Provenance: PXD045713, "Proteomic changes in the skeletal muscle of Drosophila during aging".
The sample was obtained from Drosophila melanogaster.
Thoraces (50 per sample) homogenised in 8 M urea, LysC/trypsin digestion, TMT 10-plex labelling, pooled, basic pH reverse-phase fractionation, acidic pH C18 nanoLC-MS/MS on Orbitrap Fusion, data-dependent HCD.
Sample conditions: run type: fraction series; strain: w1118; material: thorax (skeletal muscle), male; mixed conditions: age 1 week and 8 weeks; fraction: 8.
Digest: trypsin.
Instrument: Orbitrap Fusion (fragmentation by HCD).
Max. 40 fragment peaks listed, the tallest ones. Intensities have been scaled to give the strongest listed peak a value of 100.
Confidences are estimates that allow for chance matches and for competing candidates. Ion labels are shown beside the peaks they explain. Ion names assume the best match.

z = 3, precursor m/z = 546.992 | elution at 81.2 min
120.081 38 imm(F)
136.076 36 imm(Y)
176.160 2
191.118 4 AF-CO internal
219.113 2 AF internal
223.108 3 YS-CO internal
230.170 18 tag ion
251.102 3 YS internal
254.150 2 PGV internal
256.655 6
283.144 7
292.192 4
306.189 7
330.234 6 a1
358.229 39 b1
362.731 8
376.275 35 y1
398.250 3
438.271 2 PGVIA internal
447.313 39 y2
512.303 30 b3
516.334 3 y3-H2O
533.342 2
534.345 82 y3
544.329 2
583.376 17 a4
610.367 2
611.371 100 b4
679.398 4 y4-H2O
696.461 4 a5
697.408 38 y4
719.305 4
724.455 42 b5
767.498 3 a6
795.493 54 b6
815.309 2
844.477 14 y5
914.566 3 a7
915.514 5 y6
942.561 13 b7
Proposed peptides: {"[+229.1629]-QPGVIAFYSAK[+229.1629]": "99%"}
Molecular formula: C72[13C]8H125N15[15N]2O19
Calculated monoisotopic mass: 1637.9547 Da
Share of listed intensity explained: 93%
Bonds covered: 9 of 10
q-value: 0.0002